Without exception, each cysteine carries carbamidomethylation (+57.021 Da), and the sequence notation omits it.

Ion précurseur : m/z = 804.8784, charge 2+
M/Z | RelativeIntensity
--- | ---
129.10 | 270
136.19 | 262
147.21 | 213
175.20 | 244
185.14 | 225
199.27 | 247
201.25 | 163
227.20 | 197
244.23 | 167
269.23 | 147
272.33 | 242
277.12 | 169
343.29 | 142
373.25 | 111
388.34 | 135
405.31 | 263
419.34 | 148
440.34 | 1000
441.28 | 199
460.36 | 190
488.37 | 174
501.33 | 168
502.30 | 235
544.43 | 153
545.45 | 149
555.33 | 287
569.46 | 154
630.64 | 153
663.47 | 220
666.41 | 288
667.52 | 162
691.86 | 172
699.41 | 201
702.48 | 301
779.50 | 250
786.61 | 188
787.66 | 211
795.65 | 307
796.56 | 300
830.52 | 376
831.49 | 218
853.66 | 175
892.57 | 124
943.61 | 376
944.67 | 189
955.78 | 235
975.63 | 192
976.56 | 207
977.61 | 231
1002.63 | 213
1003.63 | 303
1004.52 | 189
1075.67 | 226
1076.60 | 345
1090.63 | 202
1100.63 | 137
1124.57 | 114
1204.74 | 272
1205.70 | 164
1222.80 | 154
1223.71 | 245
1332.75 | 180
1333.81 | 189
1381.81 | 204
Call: M(+15.99)EQNFLQFDPAPR
P(correct): 0.99
Modifications: oxidation on M1 | Formula: C71H105N19O22S | Calculated mass: 1607.7402 Da | Share of listed intensity explained: 45% | Bond coverage: 11 of 12 | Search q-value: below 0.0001 | Neutral mass: 1607.742 Da
Peak annotations: {"y1": 175.20, "y2": 272.33, "y3": 343.29, "y4": 440.34, "y5": 555.33, "y6": 702.48, "y7": 830.52, "y8": 943.61, "y9": 1090.63, "y10": 1204.74, "y11": 1332.75, "b2": 277.12, "b3": 405.31, "b5": 666.41, "b6": 779.50, "b4-H2O": 501.33, "b4-NH3": 502.30, "parent-H2O++": 795.65, "y4 isotope": 441.28, "b5 isotope": 667.52, "y7 isotope": 831.49, "y8 isotope": 944.67, "y10 isotope": 1205.70, "y11 isotope": 1333.81}

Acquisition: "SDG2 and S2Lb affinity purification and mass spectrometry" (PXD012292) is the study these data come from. The sample material stems from Arabidopsis thaliana. Experimental condition: material: seedlings; time: 10 days old. Enzyme: trypsin. The experiment used Orbitrap Fusion as its mass spectrometer. Fragment masses are of low resolution, good to about 0.5 m/z.